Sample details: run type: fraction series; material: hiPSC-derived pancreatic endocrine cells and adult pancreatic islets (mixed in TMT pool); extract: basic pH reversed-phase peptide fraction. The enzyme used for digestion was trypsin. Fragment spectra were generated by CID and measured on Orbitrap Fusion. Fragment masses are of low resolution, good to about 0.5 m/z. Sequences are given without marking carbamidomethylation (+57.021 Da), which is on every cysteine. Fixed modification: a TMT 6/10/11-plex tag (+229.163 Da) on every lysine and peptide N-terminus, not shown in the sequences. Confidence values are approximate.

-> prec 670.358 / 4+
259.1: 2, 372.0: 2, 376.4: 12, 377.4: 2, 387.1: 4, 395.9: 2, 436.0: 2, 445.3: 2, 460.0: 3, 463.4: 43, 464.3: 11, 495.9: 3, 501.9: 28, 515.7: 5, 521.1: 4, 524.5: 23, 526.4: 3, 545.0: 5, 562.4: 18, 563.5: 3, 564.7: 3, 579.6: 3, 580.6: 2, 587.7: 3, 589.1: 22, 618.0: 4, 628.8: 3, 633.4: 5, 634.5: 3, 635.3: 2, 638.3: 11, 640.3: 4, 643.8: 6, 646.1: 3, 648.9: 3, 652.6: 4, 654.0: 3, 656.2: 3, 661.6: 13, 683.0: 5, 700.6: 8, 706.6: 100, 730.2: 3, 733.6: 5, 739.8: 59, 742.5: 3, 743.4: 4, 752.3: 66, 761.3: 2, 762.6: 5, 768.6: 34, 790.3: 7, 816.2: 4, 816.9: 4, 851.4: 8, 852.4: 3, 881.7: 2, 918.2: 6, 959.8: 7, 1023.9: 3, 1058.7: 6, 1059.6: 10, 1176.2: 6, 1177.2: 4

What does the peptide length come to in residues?
Its length is 18 residues.

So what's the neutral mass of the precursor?
2677.403 Da, where the mass equals 4 times (m/z − 1.00728).

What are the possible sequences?
SQSEEQEEPAKTDQAVSK (confidence 99%)

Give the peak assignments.
* 376.4 = y1
* 377.4 = y1 iso1
* 463.4 = y2
* 464.3 = y2 iso1
* 501.9 = y10^3+
* 524.5 = b7^2+
* 562.4 = y3
* 563.5 = y3 iso1
* 589.1 = b8^2+
* 633.4 = y4
* 752.3 = y10^2+
* 790.3 = b5
* 851.4 = b11^2+

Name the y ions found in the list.
y1, y2, y3, y4 and y10.

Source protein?
Calcium-independent phospholipase A2-gamma (PNPLA8, Q9NP80), residues 319 to 336.

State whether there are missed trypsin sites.
Cleavage was missed after K11, for a total of 1.